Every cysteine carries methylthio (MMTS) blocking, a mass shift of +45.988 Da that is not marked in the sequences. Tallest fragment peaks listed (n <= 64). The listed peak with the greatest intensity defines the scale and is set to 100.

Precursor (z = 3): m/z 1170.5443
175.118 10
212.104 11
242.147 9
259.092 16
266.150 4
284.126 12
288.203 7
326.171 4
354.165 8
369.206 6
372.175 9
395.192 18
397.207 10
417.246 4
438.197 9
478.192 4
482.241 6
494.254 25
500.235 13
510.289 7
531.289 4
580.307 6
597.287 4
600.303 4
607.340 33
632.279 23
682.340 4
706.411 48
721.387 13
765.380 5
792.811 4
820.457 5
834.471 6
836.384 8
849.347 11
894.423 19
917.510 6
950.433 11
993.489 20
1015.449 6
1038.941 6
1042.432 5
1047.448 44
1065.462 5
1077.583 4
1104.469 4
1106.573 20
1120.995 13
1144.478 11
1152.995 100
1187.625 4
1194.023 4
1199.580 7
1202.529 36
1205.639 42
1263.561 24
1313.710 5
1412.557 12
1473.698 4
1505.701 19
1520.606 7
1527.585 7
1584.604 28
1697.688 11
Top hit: EEIQPPAEVIVPNPEGIIGDCPTDNGM[Oxidation]TNEIR
Estimated probability: 0.99
Formula: C147H237N39O54S3
Protein match: Venom allergen/ancylostoma secreted protein-like 3 isoform 1 (G4XWX0)
Protein's organism: Heligmosomoides polygyrus
Precursor neutral mass: 3508.611 Da
Residues whose order the peaks leave open: P6-A7, P14-I17, P22-T23, G26-T28
Fragment ions:
- 175.118: y1
- 288.203: y2
- 417.246: y3
- 531.289: y4
- 266.150: y4++
- 836.384: y7
- 950.433: y8
- 1065.462: y9
- 1263.561: y11
- 632.279: y11++
- 1412.557: y12
- 1527.585: y13
- 1584.604: y14
- 792.811: y14++
- 1697.688: y15
- 849.347: y15++
- 1047.448: y19++
- 1104.469: y20++
- 1152.995: y21++
- 1202.529: y22++
- 1505.701: y28++
- 259.092: b2
- 372.175: b3
- 500.235: b4
- 597.287: b5
- 765.380: b7
- 894.423: b8
- 993.489: b9
- 1106.573: b10
- 1205.639: b11
- 1520.606: y14-CH4SO
- 1015.449: y19-CH4SO++
- 1038.941: y19-NH3++
- 1120.995: y21-CH4SO++
- 1144.478: y21-NH3++
- 1194.023: y22-NH3++
- 1473.698: y28-CH4SO++
- 354.165: b3-H2O
- 1187.625: b11-H2O
- 212.104: PN internal
- 242.147: IQ internal
- 284.126: PEG internal
- 395.192: PPAE internal
- 397.207: PAEV internal
- 438.197: PNPE internal
- 510.289: PAEVI internal
- 607.340: PPAEVI internal

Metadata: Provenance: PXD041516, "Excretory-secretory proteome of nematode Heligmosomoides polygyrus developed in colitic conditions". The analysed material came from Heligmosomoides polygyrus bakeri. Digestion protease: trypsin. Mass spectrometer: LTQ Orbitrap Elite.